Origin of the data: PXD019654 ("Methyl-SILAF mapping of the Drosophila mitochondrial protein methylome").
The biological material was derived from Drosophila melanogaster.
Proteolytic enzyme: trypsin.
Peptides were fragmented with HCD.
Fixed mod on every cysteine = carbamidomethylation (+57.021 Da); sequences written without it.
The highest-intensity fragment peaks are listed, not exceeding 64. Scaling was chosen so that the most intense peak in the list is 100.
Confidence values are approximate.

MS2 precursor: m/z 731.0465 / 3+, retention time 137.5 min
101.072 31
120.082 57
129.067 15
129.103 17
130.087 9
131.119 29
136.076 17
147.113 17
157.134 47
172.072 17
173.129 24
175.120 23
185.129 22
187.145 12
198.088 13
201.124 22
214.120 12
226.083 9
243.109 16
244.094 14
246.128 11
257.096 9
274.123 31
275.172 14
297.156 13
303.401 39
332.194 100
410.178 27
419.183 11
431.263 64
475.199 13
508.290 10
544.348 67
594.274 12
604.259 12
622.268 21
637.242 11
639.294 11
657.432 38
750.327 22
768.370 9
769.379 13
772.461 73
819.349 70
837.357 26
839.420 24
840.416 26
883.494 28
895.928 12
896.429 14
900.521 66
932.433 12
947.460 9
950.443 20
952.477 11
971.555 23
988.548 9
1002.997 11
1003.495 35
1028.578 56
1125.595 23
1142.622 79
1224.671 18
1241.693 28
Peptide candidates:
1) LCGSGFQSIVNGAQDILVGGAK, confident, 99%
Elemental formula: C94H155N27O31S
Theoretical neutral mass: 2190.1103 Da
Precursor error: +3.4 ppm
Intensity explained: 70%
Measured neutral mass: 2190.118 Da
Residues whose order the peaks leave open: L1-C2, G3-G5, G20-A21
Annotation:
- y1, 147.113
- y3, 275.172
- y4, 332.194
- y5, 431.263
- y6, 544.348
- y7, 657.432
- y8, 772.461
- y9, 900.521
- y10, 971.555
- y11, 1028.578
- y12, 1142.622
- y13, 1241.693
- b2, 274.123
- b5, 475.199
- b6, 622.268
- b7, 750.327
- b8, 837.357
- b9, 950.443
- y1-H2O, 129.103
- y1-NH3, 130.087
- y2-NH3, 201.124
- y9-NH3, 883.494
- y12-NH3, 1125.595
- y13-NH3, 1224.671
- b6-H2O, 604.259
- b8-H2O, 819.349
- b9-H2O, 932.433
- a2, 246.128
- a6, 594.274
- GA internal, 129.067
- NG internal, 172.072
- VN internal, 214.120
- NGA internal, 243.109
- QD internal, 244.094
- immonium Q, 101.072
- immonium F, 120.082